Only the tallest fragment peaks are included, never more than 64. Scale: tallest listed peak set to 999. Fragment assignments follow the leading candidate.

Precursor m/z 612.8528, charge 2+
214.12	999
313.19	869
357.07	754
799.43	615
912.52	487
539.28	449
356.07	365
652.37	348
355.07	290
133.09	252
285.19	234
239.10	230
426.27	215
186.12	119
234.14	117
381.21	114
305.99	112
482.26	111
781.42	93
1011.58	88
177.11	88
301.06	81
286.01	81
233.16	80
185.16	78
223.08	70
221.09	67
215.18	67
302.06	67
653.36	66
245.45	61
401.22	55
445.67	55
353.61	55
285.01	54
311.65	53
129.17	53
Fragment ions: 234.14 y_2 +SK | 381.21 y_3 +F | 482.26 y_4 +T | 539.28 y_5 +G | 652.37 y_6 +L | 799.43 y_7 +F | 912.52 y_8 +I | 1011.58 y_9 +V | 214.12 b_2 +[+43.0058]-GL | 313.19 b_3 +V | 426.27 b_4 +I | 781.42 y_7-H2O | 186.12 a_2 | 285.19 a_3
Match: [+43.0058]-GLVIFLGTFSK
Conf.: probable
Alternative assignments: n/a
Modifications: carbamylation on the N-terminus | Chemical formula: C59H93N13O15 | Monoisotopic mass: 1223.6914 Da | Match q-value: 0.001 | Observed mass: 1223.691 Da | Stretches of unproven order: G1-L2, S10-K11

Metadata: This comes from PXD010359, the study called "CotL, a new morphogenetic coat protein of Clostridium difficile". organism=Clostridioides difficile 630. The sample: strain: 630; material: spores; extract: total spore proteins, urea 8 M. Proteolysis was carried out with trypsin. Fragmentation: HCD; instrument: Q Exactive HF.